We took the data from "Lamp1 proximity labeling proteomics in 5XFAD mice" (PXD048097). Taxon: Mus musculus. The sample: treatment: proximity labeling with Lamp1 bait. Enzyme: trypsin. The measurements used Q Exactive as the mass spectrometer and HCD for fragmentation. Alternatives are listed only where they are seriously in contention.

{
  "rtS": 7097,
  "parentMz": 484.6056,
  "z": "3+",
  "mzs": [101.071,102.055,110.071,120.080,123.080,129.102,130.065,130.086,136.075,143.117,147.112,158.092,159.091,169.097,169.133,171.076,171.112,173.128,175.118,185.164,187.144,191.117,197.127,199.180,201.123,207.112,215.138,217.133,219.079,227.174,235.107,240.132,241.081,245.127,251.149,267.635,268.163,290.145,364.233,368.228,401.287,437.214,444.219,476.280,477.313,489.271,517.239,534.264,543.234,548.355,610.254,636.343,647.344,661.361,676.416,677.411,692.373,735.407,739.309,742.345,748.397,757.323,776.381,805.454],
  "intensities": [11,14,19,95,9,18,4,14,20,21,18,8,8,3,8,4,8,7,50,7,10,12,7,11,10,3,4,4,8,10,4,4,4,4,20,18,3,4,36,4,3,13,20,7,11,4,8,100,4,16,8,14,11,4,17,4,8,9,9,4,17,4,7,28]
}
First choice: LHLIAQELPFDR
Certainty: confident, 99%
Calculated mass: 1450.7932 Da
Mass error: +1.2 ppm
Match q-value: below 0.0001
Source protein: Exocyst complex component 5 (Exoc5, Q3TPX4)
Precursor neutral mass: 1450.795 Da
Fragment annotation: 101.071 -> Imm-Q; 102.055 -> Imm-E; 110.071 -> Imm-H; 120.080 -> Imm-F; 158.092 -> y1-17; 175.118 -> y1; 199.180 -> internal LI-28; 217.133 -> internal PF-28; 227.174 -> internal LI; 245.127 -> internal PF; 251.149 -> b2; 267.635 -> y4(2+); 290.145 -> y2; 364.233 -> b3; 437.214 -> y3; 444.219 -> y7-17(2+); 477.313 -> b4; 517.239 -> y4-17; 534.264 -> y4; 548.355 -> b5; 647.344 -> y5; 676.416 -> b6; 776.381 -> y6; 805.454 -> b7